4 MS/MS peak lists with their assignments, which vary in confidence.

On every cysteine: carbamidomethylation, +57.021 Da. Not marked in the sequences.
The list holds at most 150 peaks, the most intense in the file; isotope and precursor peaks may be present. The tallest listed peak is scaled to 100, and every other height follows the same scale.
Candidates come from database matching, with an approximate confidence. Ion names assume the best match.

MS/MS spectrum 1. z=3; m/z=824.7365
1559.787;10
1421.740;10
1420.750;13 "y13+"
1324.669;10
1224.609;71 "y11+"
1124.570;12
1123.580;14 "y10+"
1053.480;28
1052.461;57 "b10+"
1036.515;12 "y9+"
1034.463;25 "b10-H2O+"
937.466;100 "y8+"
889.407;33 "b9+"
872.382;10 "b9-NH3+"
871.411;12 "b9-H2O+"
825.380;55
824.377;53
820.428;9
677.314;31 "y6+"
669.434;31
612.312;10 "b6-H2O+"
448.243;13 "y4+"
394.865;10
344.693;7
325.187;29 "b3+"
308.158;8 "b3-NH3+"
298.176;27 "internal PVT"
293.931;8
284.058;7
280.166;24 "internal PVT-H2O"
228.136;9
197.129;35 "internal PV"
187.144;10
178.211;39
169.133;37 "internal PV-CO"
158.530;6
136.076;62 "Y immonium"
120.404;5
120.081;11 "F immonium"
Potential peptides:
- NPIASFDSGYPVTSVLFNDTAEK (confidence 90%)
Precursor mass error: +0.8 ppm; Cleavages seen: 9 of 22; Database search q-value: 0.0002

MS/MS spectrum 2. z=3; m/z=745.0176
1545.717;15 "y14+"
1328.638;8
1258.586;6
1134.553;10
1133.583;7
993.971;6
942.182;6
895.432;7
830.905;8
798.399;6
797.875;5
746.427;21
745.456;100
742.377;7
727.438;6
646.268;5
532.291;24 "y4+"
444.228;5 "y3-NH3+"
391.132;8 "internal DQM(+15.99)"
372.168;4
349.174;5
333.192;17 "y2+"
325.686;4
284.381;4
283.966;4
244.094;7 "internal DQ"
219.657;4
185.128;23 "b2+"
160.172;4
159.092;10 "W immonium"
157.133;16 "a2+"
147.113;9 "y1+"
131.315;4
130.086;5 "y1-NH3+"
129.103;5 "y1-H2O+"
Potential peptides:
- IADQM(+15.99)IAM(+15.99)GHSDNATIAQWK (confidence 90%)
Precursor mass error: +0.3 ppm; Cleavages seen: 5 of 19; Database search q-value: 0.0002

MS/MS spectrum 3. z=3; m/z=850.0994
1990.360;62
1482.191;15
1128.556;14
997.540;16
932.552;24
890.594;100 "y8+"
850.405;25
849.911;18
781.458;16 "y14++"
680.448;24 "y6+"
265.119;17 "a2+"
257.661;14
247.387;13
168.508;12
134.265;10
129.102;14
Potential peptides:
- EYDMM(+15.99)SLTNVQSDKPIPPVVIR (confidence 30%)
- EYDM(+15.99)MSLTNVQSDKPIPPVVIR (confidence 30%)
- another sequence or form (confidence 40%)
Localization is not certain.

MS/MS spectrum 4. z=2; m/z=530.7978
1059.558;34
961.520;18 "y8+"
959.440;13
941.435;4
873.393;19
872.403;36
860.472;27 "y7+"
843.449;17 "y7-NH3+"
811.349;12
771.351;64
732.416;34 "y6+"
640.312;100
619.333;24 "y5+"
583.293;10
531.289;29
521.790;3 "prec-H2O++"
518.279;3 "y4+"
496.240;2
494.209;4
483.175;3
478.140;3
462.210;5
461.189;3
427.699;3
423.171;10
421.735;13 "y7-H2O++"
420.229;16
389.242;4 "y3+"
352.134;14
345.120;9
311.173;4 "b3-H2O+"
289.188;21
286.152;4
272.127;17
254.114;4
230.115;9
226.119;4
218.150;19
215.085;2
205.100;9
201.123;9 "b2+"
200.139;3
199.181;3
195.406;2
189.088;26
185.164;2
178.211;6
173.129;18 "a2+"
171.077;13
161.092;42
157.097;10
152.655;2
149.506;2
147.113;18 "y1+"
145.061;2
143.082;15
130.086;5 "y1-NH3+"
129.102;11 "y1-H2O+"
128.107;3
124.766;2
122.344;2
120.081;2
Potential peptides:
- VTQITEIEK (confidence 99%)
Precursor mass error: -0.1 ppm; Cleavages seen: 7 of 8; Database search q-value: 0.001

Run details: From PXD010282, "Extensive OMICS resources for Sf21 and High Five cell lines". The study covers Spodoptera frugiperda and Trichoplusia ni. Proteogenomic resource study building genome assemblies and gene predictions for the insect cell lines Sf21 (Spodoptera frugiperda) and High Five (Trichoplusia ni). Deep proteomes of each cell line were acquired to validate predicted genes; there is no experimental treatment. The proteins were cleaved with trypsin. These are deconvoluted peaks, so an ion of higher charge, the precursor included, can appear at its 1+ m/z.